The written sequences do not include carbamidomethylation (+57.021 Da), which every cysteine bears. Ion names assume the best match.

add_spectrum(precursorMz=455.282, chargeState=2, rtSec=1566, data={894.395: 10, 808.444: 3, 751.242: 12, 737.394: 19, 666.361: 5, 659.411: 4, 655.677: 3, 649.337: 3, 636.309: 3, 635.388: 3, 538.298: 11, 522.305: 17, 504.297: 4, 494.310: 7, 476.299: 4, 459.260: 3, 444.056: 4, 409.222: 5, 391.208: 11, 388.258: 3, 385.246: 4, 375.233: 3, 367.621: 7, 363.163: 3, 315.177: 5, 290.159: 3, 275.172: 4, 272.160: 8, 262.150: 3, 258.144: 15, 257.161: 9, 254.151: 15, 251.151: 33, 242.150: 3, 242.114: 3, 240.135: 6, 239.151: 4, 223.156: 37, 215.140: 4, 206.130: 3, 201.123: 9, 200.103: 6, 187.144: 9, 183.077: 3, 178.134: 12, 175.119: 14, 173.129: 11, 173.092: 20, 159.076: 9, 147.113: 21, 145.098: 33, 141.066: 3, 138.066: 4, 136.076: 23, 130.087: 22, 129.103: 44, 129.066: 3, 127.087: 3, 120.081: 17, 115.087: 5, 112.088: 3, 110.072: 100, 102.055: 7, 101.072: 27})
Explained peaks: {"147.113": "y1", "275.172": "y2", "388.258": "y3", "659.411": "y6", "251.151": "b2", "409.222": "b4", "522.305": "b5", "635.388": "b6", "129.103": "y1-H2O", "130.087": "y1-NH3", "257.161": "y2-H2O", "258.144": "y2-NH3", "290.159": "b3-H2O", "391.208": "b4-H2O", "504.297": "b5-H2O", "223.156": "a2", "494.310": "a5", "254.151": "internal LGT-H2O", "272.160": "internal LGT", "385.246": "internal LGTL", "101.072": "imm. Q", "110.072": "imm. H"}
Assignment: HLGTLLQK, confident
PTMs: none
Chemical formula: C41H72N12O11
Intensity explained: 56%
Bonds covered: 5 of 7
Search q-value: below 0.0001
Protein: Methyl-accepting transducer domain-containing protein (HMPREF9195_00142, A0AA87NV31)
Location: 276-283
Neutral mass: 908.549 Da
Order taken from the database: H1-L2, G3-T4
Looks chimeric with: TAAQYLSR [z=2] - b2 173.092, y1 175.119, y2 262.150, y3 375.233, y4 538.298, y5 666.361, y6 737.394

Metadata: Conditions of this sample: material: cell pellet. Digestion enzyme: trypsin. Run on Q Exactive.